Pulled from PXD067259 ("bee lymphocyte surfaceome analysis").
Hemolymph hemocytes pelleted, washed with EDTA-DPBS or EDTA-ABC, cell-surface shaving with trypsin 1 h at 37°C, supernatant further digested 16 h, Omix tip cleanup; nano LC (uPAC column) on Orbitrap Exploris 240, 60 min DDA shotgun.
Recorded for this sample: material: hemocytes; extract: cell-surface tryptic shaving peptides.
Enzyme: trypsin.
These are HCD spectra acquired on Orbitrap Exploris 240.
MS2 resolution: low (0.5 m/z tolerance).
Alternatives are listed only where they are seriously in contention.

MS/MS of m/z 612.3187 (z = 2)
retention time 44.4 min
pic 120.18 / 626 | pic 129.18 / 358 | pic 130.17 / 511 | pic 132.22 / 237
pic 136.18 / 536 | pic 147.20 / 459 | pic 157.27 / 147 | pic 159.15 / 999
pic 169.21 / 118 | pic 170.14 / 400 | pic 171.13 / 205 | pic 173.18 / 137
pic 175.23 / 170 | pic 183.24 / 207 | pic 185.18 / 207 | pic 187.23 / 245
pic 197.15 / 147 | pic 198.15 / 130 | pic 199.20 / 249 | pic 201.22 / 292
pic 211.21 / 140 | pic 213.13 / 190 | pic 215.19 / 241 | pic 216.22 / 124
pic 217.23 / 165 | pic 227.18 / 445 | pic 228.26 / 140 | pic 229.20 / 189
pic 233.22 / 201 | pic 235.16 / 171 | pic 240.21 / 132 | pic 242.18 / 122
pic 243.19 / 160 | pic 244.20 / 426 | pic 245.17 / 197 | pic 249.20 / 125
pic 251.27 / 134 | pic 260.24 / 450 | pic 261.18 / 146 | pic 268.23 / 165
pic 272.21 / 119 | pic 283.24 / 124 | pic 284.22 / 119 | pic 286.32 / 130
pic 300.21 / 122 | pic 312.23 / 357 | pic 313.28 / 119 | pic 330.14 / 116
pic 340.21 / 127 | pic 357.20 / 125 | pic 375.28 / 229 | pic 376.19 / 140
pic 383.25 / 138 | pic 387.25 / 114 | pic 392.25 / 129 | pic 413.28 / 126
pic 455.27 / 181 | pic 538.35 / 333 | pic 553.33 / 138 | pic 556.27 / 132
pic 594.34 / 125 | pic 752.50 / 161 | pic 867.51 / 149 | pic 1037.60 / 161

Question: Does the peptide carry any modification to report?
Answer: The answer is no.

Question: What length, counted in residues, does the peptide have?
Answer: It has 10 residues.

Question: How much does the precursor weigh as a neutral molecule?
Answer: Neutral mass: 1222.623 Da; formula: (m/z − 1.00728) × 2.

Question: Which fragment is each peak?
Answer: y1 at 147.20, y2 at 260.24, y3 at 375.28, y4 at 538.35, y6 at 752.50, y7 at 867.51, y9 at 1037.60, b2 at 244.20, b3 at 357.20, y1-H2O at 129.18, y1-NH3 at 130.17, y2-H2O at 242.18, y2-NH3 at 243.19, Imm-Y at 136.18

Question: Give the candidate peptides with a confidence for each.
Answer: WGIDTLYDIK
ID confidence: confident, 99%